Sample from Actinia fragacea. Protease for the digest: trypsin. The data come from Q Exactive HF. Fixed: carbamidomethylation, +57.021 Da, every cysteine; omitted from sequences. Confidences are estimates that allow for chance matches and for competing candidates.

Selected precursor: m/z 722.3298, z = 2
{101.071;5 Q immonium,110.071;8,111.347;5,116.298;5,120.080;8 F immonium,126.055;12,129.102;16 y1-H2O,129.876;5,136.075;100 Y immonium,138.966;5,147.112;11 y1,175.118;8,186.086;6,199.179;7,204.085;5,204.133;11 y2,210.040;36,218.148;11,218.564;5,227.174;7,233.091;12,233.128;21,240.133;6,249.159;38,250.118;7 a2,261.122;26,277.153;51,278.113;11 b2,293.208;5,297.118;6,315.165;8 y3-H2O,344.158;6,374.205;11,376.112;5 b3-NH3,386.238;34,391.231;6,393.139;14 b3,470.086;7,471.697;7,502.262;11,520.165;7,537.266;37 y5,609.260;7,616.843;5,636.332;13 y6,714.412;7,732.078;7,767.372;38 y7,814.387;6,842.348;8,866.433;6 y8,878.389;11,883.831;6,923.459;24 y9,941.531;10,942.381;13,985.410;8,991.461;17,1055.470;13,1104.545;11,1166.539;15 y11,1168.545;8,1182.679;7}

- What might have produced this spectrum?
    YNDQGVMVGFEGK (confidence 99%)
Likely co-fragmented peptide: PYLQVQTNIPAAK [z=2] - 218.15 -> y2, 261.12 -> b2, 374.21 -> b3, 386.24 -> y4, 502.26 -> b4, 714.41 -> y7, 941.53 -> y9, 1182.68 -> y11